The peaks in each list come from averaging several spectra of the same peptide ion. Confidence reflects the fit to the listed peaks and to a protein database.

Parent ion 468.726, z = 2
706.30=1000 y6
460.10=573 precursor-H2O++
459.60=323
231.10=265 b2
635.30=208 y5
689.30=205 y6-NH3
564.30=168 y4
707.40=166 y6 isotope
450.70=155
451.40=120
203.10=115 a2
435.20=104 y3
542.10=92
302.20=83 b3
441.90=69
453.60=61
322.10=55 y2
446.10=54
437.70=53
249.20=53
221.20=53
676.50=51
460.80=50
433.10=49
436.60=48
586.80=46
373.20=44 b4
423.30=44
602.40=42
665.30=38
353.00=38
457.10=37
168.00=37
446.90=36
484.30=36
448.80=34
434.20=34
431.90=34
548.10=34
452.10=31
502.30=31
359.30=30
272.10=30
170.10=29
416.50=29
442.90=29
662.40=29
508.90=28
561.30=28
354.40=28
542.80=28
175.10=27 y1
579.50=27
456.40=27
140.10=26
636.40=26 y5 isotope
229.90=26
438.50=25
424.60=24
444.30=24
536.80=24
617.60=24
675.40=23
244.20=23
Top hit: TEAAEIM[Oxidation]R
Conf.: 0.99
Close rivals: nothing close
Mods: oxidation on M7; Molecular formula: C37H65N11O15S; Share of listed intensity explained: 56%; Bond coverage: 6 of 7; Protein match: ATP-dependent RNA helicase dbp10 (dbp10, Q09719); Stretches of unproven order: T1-E2

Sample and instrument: Species of origin: Schizosaccharomyces pombe. Precursors were fragmented using CID. MS2 resolution: low (0.5 m/z tolerance).